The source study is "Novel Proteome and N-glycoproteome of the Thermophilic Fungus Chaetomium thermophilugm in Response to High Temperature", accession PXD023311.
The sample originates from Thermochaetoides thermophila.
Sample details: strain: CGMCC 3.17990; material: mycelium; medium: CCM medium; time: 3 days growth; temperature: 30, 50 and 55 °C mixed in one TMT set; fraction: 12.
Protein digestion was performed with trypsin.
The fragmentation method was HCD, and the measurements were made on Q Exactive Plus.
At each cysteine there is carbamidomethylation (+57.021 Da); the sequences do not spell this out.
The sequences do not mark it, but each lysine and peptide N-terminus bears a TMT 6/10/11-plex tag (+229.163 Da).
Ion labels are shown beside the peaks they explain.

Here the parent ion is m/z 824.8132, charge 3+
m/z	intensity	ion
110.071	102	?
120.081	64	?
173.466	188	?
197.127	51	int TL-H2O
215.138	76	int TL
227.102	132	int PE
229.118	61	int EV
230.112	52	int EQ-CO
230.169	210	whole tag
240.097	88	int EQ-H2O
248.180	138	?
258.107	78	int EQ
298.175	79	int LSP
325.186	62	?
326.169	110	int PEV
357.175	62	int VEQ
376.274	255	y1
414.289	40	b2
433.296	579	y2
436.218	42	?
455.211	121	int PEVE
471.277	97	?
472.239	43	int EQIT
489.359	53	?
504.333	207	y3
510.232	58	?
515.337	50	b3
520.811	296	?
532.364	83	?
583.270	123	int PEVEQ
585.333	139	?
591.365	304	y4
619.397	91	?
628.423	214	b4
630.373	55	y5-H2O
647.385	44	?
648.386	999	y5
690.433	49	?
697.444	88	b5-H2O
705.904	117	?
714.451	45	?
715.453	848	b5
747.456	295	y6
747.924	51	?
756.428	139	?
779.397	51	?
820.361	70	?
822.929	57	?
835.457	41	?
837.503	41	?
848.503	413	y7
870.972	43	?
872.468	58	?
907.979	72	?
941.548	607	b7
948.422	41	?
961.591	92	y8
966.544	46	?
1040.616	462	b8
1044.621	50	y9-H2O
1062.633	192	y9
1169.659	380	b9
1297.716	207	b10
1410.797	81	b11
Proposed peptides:
1. IATLSPEVEQITLTVGSAGK, probability 0.99
Modifications: only the fixed ones; Formula: C104[13C]8H192N24[15N]2O35; Calculated mass: 2471.4253 Da; Matched intensity: 76%; Backbone bonds with an ion: 17 of 19; Protein: Aminotransferase-like protein (CTHT_0001820, G0RZ61); Location: 249-268; Protein's organism: Chaetomium thermophilum; Order taken from the database: I1-A2, P6-E7